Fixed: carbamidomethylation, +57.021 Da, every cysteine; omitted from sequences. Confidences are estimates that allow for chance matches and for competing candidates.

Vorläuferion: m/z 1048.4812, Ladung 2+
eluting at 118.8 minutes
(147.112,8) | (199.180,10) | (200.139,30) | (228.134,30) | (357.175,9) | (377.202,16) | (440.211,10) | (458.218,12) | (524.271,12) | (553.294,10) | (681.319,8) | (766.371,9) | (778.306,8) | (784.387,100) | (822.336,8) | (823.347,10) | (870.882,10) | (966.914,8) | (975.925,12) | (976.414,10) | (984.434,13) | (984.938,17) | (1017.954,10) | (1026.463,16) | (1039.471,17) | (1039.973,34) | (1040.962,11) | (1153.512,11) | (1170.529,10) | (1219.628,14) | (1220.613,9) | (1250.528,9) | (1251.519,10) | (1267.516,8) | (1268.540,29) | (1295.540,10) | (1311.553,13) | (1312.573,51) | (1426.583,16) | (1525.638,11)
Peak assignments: {"y1": 147.112, "y3": 377.202, "y4": 524.271, "y6": 784.387, "y11": 1426.583, "y12": 1525.638, "b2": 228.134, "b3": 357.175, "b4": 458.218, "b7": 823.347, "b11": 1312.573, "y6-H2O": 766.371, "b4-H2O": 440.211, "b5-H2O": 553.294, "b11-NH3": 1295.540, "a2": 200.139, "precursor-H2O^2": 1039.471, "precursor-NH3^2": 1039.973}
Sequences that fit:
1) NLETLVDFVQDPYFTEK + a calcium ion in place of two protons (+37.947 Da) (site open) | 0.90
Source protein: Processing protease (BATR1942_06235, A0ABM5LWW2)
Precursor neutral mass: 2094.948 Da

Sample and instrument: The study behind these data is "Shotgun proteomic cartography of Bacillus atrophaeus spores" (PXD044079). The sample comes from Bacillus atrophaeus ATCC 9372. Experimental condition: strain: ATCC 9372; material: spores; extract: SDS-PAGE single band, trypsin digest. The sample was digested using trypsin. Note that the instrument was Q Exactive HF.